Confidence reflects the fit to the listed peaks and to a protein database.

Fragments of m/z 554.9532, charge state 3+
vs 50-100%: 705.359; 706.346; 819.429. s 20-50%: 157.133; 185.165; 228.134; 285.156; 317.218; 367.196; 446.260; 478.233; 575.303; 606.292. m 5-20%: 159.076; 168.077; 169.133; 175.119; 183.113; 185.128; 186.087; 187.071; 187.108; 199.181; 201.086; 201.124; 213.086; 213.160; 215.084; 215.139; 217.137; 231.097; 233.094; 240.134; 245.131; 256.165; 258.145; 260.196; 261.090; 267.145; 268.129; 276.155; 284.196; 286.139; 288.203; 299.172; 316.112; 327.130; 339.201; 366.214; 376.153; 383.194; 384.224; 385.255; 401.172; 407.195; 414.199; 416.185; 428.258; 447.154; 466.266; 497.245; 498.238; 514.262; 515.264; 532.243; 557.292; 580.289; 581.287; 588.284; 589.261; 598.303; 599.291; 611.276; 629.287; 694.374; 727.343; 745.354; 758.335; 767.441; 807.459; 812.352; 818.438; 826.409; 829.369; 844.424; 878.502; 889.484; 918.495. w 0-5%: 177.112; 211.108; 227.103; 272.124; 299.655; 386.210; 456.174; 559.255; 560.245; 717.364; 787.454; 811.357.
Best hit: QGVVMTEVLMEEGIK
Est. probability: 0.99
Precursor error: +0.6 ppm
Share of listed intensity explained: 41%
Bonds covered: 11 of 14
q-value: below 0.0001
Protein: Branched-chain amino acid ABC transporter, periplasmic substrate-binding protein (SPO1939, Q5LS31)
Residues: 153-167
Taxon: Ruegeria pomeroyi
Precursor neutral mass: 1661.838 Da
Peak annotations: b2-H2O 168.08, b2 186.09, internal GVV 256.17, y2 260.20, b3-H2O 267.15, b3-NH3 268.13, b3 285.16, internal EEG 316.11, y3 317.22, b4-H2O 366.21, b4-NH3 367.20, b4 384.22, y4 446.26, internal MEEG 447.15, b5-NH3 498.24, b5 515.26, y5-H2O 557.29, y5 575.30, b6-H2O 598.30, b6-NH3 599.29, y6 706.35, a7 717.36, b7-H2O 727.34, b7 745.35, y7 819.43, b8-H2O 826.41, b8 844.42, y8 918.50
Probable second peptide in the scan: VIAIEAGQAIIDVGYK, charge 3, m/z 553.98; its peaks: b2 213.16, b3 284.20, y4 466.27, y6 694.37, y7 807.46, y8 878.50

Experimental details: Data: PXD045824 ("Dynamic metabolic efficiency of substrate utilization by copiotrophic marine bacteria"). The study's record names Alteromonas macleodii and Ruegeria pomeroyi DSS-3. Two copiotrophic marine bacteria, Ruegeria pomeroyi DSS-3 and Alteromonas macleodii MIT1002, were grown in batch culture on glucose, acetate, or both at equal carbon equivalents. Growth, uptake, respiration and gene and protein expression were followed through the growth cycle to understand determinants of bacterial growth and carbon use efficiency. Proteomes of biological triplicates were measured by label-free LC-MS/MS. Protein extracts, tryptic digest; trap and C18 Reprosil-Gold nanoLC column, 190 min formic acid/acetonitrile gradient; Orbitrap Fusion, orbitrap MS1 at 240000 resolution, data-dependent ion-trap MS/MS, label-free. Sample conditions: strain: DSS-3; material: cells; medium: acetate. Digested with trypsin. The peptides were measured on Orbitrap Fusion.